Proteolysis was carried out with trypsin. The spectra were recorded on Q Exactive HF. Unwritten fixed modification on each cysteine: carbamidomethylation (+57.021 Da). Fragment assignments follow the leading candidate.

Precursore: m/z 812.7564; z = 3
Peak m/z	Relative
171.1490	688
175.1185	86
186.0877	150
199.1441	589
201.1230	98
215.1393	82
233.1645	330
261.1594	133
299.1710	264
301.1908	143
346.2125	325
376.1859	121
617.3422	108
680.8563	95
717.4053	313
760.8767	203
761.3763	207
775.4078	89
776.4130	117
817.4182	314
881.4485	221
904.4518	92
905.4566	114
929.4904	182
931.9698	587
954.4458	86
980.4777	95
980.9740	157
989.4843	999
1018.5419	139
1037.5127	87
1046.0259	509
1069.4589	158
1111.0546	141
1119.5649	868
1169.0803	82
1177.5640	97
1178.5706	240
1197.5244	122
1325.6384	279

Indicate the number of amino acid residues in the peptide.
It has 21 residues.

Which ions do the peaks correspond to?
a2+ = 171.1490 | y1+ = 175.1185 | b2+ = 199.1441 | internal FL-CO = 233.1645 | internal FL = 261.1594 | b3+ = 346.2125 | internal FLN(+0.98) = 376.1859 | y12++ = 680.8563 | y7+ = 717.4053 | y13++ = 760.8767 | y13++ 13C = 761.3763 | y14++ = 817.4182 | y15++ = 881.4485 | y9+ = 929.4904 | y16++ = 931.9698 | y17-H2O++ = 980.4777 | y17-NH3++ = 980.9740 | y17++ = 989.4843 | y18-NH3++ = 1037.5127 | y18++ = 1046.0259 | y19-NH3++ = 1111.0546 | y19++ = 1119.5649

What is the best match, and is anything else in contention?
#1 VVFLN(+0.98)TQLCQFRPDAFGGLPR (0.99)

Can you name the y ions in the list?
y1, y7, y9, y12, y13, y14, y15, y16, y17, y18 and y19.

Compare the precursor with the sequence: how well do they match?
Compared with the calculated m/z (812.7546), the error amounts to +2.2 ppm.